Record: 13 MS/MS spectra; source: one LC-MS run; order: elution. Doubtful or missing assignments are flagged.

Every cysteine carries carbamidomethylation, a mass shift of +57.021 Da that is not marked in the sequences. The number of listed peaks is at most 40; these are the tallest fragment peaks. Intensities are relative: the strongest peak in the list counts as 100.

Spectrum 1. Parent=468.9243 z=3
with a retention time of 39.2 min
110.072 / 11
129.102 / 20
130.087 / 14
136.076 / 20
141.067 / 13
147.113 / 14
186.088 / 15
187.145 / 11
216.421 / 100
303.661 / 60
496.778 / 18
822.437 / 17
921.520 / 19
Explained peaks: y1 +K 147.113, y7 822.437, y8 +V 921.520, y9^2 +A 496.778, b2 +AN 186.088, y1-18 129.102, y1-17 130.087
Likeliest peptide: ANNLAVGDRFTVK
Match confidence: 0.90
Explained intensity: 35%; Protein match: ABC transporter permease (IGS65_002785, A0AAX1K4W8); Protein's organism: Streptococcus mutans; Neutral mass: 1403.751 Da

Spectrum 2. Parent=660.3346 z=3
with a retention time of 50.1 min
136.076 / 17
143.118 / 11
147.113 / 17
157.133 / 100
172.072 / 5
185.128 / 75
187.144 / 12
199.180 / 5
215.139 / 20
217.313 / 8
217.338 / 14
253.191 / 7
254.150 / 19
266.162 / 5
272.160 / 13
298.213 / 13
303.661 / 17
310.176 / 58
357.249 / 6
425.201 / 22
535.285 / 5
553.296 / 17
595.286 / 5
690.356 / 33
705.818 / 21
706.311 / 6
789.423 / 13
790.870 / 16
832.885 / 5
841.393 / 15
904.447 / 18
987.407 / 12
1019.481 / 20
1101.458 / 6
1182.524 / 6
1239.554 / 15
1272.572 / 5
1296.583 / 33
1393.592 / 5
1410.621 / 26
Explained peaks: y1 +K 147.113, y2 +Y 310.176, y3 +D 425.201, y4 +K 553.296, y5 +H 690.356, y6 +V 789.423, y7 +D 904.447, y8 +D 1019.481, y10 +GY 1239.554, y11 +G 1296.583, y12 +N 1410.621, y12^2 705.818, y14^2 +GL 790.870, y15^2 +T 841.393, b2 +AL 185.128, b3 +L 298.213, y4-18 535.285, y12-17 1393.592, y15-17^2 832.885, a2 157.133, internal NG 172.072, internal LT-28 187.144, internal LT 215.139, internal LTG-18 254.150, internal HK 266.162, internal LTG 272.160, immonium Y 136.076
Likeliest peptide: ALLTGLNGGYDDVHKDYK
Match confidence: 0.99
Explained intensity: 85%; Protein match: Formate acetyltransferase (pfl, Q59934); Protein's organism: Streptococcus mutans; Neutral mass: 1977.982 Da

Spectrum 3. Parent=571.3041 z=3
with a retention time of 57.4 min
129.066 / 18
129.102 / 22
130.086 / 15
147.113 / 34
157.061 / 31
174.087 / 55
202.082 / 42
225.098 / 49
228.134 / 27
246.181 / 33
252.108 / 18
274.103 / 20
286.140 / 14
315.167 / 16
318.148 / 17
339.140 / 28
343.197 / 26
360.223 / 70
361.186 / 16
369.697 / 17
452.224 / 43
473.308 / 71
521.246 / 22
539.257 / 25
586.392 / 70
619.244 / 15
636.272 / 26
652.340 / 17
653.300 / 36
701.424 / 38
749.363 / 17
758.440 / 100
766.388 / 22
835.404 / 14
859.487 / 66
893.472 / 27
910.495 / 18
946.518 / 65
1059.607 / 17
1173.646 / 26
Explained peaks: y1 +K 147.113, y2 +V 246.181, y3 +N 360.223, y4 +L 473.308, y5 +L 586.392, y6 +D 701.424, y7 +G 758.440, y8 +T 859.487, y9 +S 946.518, y10 +L 1059.607, y11 +N 1173.646, b2 +NS 202.082, b3 +L 315.167, b5 +SH 539.257, b6 +N 653.300, b7 +L 766.388, y1-18 129.102, y1-17 130.086, y3-17 343.197, b5-18 521.246, b6-17 636.272, b6-18^2 318.148, b7-17 749.363, b8-18 835.404, a2 174.087, internal SH 225.098, internal NL 228.134, internal HN 252.108, internal TGD 274.103, internal GDL 286.140, internal SHN 339.140, internal LSHN 452.224
Likeliest peptide: NSLSHNLSTGDLLNVK
Match confidence: 0.99
Explained intensity: 88%; Protein match: Aldehyde-alcohol dehydrogenase (adhE, A0AAX1K2M4); Protein's organism: Streptococcus mutans; Neutral mass: 1710.890 Da

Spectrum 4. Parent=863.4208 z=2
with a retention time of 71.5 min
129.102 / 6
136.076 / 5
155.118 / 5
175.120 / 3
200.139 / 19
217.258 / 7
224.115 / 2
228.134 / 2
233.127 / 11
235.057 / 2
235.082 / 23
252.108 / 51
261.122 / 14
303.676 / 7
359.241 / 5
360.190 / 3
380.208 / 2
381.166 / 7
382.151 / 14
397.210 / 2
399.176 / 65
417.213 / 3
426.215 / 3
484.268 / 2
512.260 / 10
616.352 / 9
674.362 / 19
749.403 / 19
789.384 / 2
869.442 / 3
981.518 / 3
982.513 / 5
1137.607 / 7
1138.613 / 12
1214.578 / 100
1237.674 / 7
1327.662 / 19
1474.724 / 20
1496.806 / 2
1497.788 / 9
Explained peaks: y1 +R 175.120, y3 +AL 359.241, y5 +WE 674.362, y6 +D 789.384, y10 1214.578, y11 +I 1327.662, y12 +F 1474.724, b2 +NH 252.108, b3 +F 399.176, b4 +I 512.260, b2-17 235.082, b3-18 381.166, b3-17 382.151, a2 224.115, a4 484.268
Likeliest peptide: NHFIPQAEDWEALR
Match confidence: 0.99
Explained intensity: 67%; Protein match: Ribonucleoside-diphosphate reductase (nrdE, A0AAX1K5T3); Protein's organism: Streptococcus mutans; Neutral mass: 1724.827 Da

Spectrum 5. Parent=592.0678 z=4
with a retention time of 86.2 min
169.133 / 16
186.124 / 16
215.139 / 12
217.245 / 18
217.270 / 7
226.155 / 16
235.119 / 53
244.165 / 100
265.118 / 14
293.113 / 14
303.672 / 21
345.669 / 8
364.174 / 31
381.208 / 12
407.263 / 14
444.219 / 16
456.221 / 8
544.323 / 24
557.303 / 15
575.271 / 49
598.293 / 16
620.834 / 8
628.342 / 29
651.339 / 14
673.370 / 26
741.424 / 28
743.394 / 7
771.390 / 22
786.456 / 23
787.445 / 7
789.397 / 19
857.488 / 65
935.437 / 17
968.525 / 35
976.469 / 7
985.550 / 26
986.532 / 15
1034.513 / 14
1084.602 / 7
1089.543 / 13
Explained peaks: y2 +PK 244.165, y8 935.437, y9 +V 1034.513, b4 444.219, b5 +L 557.303, b6 +A 628.342, b7 +L 741.424, y2-18 226.155
Likeliest peptide: KSNNLALYEIGKVFEQTADPK
Match confidence: 0.90
Explained intensity: 27%; Protein match: Phenylalanine--tRNA ligase beta subunit (pheT, Q8CWX2); Protein's organism: Streptococcus mutans; Neutral mass: 2364.242 Da
Probably co-isolated: HPFGPGPVQALEHFLK (3+, m/z 591.99): b2 235.119, y3 407.263, y4 544.323, y5 673.370, y7 857.488, y8 985.550

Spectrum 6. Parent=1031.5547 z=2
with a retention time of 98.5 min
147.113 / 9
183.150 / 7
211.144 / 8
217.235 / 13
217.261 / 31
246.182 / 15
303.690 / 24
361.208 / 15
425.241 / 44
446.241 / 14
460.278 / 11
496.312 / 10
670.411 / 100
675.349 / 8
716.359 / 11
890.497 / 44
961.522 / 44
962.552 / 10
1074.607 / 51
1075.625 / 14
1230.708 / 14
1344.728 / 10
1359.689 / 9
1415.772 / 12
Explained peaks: y1 +K 147.113, y2 +V 246.182, y3 +D 361.208, y4 +V 460.278, y6 +PI 670.411, y8 +GY 890.497, y9 +A 961.522, y10 +L 1074.607, y12 +GV 1230.708, y13 +N 1344.728, y14 +A 1415.772, internal PI-28 183.150, internal PI 211.144, internal PIVD 425.241
Likeliest peptide: GLIESM[Oxidation]ANGVLAGYPIVDVK
Match confidence: 0.90
Explained intensity: 73%; Protein match: Elongation factor G (fusA, Q8DVV4); Protein's organism: Streptococcus mutans; Neutral mass: 2061.095 Da

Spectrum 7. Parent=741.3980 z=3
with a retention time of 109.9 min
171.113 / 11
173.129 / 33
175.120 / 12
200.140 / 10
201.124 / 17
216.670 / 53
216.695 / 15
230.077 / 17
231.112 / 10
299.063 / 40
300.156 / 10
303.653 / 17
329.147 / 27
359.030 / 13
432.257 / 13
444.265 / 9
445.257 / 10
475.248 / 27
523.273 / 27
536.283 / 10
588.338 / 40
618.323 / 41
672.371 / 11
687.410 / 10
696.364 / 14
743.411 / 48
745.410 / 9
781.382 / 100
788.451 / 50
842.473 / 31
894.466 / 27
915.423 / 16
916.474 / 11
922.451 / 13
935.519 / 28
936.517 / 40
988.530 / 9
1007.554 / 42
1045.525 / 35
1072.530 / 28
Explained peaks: y1 +R 175.120, y4 +GIS 432.257, y6 +GE 618.323, y7 +Y 781.382, y8 +I 894.466, y9 +I 1007.554, b2 +VA 171.113, internal EGI 300.156
Likeliest peptide: VAPPFKEAFVEIIYGEGISR
Match confidence: 0.90
Explained intensity: 26%; Protein match: Protein RecA (recA, P27624); Protein's organism: Streptococcus mutans; Neutral mass: 2221.172 Da
Probably co-isolated: KMLADLAVNDAAAFTVLADAAK (3+, m/z 740.40): b4 444.265, y6 588.338, b7 743.411, y8 788.451, y9 935.519

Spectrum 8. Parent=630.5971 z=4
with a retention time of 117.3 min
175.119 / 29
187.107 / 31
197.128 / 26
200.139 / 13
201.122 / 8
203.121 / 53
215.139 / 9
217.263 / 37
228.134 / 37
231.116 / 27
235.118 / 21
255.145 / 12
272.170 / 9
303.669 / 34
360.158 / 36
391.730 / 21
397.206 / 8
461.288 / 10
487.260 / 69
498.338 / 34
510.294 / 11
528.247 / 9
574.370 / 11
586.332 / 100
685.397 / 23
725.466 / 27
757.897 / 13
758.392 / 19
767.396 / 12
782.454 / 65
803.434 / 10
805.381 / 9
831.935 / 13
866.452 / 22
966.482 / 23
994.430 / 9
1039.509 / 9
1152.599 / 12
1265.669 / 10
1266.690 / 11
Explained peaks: y1 +R 175.119, y2 +P 272.170, y4 +TN 487.260, y5 +V 586.332, y6 +V 685.397, y7 +P 782.454, y7^2 391.730, b2 +MV 231.116, b3 +E 360.158, y2-17 255.145, a2 203.121, internal SV 187.107, internal PV 197.128, internal LS 201.122, internal PH 235.118, internal IPHL 461.288, internal PHLLI 574.370
Likeliest peptide: MVELSVYNDIPHLLIPVVTNPR
Match confidence: 0.90
Explained intensity: 58%; Protein match: DNA translocase FtsK (ftsK, Q8DSX7); Protein's organism: Streptococcus mutans; Neutral mass: 2518.359 Da

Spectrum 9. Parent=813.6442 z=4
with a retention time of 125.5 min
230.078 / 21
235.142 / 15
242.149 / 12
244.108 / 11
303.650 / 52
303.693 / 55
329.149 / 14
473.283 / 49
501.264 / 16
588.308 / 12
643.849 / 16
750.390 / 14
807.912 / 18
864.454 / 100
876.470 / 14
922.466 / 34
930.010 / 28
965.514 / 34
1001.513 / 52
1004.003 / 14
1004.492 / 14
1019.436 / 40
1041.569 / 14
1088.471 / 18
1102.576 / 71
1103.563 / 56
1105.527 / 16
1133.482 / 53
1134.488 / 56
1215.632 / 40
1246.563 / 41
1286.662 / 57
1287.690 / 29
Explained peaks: y4 473.283, y5 +D 588.308, y7 +YI 864.454, y8 +H 1001.513, y8^2 501.264, y9 +T 1102.576, y10 +L 1215.632, y11 +A 1286.662, y11^2 643.849, y13^2 +NV 750.390, y14^2 +D 807.912, b8 1019.436, b9 +N 1133.482, b10 +L 1246.563, internal DN 230.078, b9 M+1 1134.488
Likeliest peptide: AEEYFHLENLYDIDNVALTHYIDNALR
Match confidence: 0.90
Explained intensity: 60%; Protein match: Protein translocase subunit SecA (secA, Q8DSF0); Protein's organism: Streptococcus mutans; Neutral mass: 3250.548 Da

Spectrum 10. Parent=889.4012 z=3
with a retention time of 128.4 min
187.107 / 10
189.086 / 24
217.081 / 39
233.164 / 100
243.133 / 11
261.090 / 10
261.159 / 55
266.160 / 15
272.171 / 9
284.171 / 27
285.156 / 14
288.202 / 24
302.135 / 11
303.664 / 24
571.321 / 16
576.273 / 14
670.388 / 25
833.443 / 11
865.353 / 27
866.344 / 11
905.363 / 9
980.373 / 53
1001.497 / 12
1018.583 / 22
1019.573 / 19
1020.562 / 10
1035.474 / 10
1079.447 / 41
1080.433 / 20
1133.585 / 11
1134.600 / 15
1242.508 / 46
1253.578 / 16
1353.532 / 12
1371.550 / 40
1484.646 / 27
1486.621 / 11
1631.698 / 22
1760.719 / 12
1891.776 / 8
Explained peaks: y2 +HK 284.171, y4 +YE 576.273, y6 +CE 865.353, y7 +D 980.373, y8 +V 1079.447, y9 +Y 1242.508, y10 +E 1371.550, y11 +L 1484.646, y12 +F 1631.698, y13 +E 1760.719, y14 +M 1891.776, b2 +LF 261.159, b9 1035.474, y2-18 266.160, y10-18 1353.532, a2 233.164, internal LE 243.133, internal ME 261.090, internal LGN 285.156
Likeliest peptide: LFLGNETMEFLEYVDCEYEHK
Match confidence: 0.99
Explained intensity: 61%; Protein match: Tyrosine recombinase XerS (xerS, O69155); Protein's organism: Streptococcus mutans; Neutral mass: 2665.182 Da

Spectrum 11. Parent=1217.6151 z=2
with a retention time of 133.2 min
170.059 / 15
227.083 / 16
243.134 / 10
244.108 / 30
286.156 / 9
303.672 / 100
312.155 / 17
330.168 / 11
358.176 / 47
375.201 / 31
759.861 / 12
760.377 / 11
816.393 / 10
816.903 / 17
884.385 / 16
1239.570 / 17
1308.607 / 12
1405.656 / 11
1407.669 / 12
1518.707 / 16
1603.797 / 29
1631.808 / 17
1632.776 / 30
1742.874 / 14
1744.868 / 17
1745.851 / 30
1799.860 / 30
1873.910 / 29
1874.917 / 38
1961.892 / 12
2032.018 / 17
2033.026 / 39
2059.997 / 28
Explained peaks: y3 +WGL 375.201, y15 1742.874, y16 +G 1799.860, b14 1518.707, b14^2 759.861, b15 +I 1631.808, b15^2 816.393, b16 +L 1744.868, b17 +E 1873.910, b19 +SV 2059.997, a15 1603.797, a19 2032.018, b17 M+1 1874.917, a19 M+1 2033.026
Likeliest peptide: ISTFSVGPDRDQTNILESVWGL
Match confidence: 0.90
Explained intensity: 44%; Protein match: Adenylosuccinate synthetase (purA, Q8DW14); Protein's organism: Streptococcus mutans; Neutral mass: 2433.216 Da

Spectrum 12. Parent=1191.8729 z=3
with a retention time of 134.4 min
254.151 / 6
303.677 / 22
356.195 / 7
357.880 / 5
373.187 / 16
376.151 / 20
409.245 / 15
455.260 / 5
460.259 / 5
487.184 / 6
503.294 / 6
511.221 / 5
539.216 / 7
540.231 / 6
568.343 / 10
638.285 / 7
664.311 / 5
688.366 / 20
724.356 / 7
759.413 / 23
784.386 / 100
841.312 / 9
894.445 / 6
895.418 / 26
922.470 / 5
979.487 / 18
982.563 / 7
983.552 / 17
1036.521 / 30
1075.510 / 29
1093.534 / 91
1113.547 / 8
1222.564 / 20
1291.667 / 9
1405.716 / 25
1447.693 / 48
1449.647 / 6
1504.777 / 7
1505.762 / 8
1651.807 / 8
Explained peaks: y3 +YVK 409.245, y6 +PYD 784.386, y8 +YQ 1075.510, y9 +F 1222.564, y11 +PQ 1447.693, y11^2 724.356, b11 1113.547, y7-18 894.445, y7-17 895.418, b3-18 254.151, internal IQN 356.195, internal PQF 373.187, internal PYD 376.151, internal PYDY 539.216, internal PYDYV 638.285, internal PQFYQ 664.311
Likeliest peptide: AISIQNNLGSDIMMSFDECPQFYQPYDYVK
Match confidence: 0.60
Neutral mass: 3572.597 Da

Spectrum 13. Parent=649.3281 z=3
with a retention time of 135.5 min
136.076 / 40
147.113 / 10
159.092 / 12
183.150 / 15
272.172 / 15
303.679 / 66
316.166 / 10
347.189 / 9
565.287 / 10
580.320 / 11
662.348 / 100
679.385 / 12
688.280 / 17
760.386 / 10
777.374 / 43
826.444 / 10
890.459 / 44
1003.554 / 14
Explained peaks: y1 +K 147.113, y3 +AE 347.189, y6 +PFA 662.348, y7 +D 777.374, y8 +L 890.459, y9 +L 1003.554, b6 688.280, internal PFA 316.166
Likeliest peptide: NDSELELAALLDPFAAEK
Match confidence: 0.90
Explained intensity: 55%; Protein match: 4-hydroxy-tetrahydrodipicolinate reductase (dapB, Q8DUL9); Protein's organism: Streptococcus mutans; Neutral mass: 1944.962 Da

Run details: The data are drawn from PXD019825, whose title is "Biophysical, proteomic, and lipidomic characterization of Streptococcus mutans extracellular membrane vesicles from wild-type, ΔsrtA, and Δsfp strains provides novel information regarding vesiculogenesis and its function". The sample derives from Streptococcus mutans serotype C. The sample: material: cytoplasmic membrane; medium: Terleckyj defined medium; genotype: wild type. Cleavage enzyme: trypsin. MS/MS acquired on Q Exactive HF.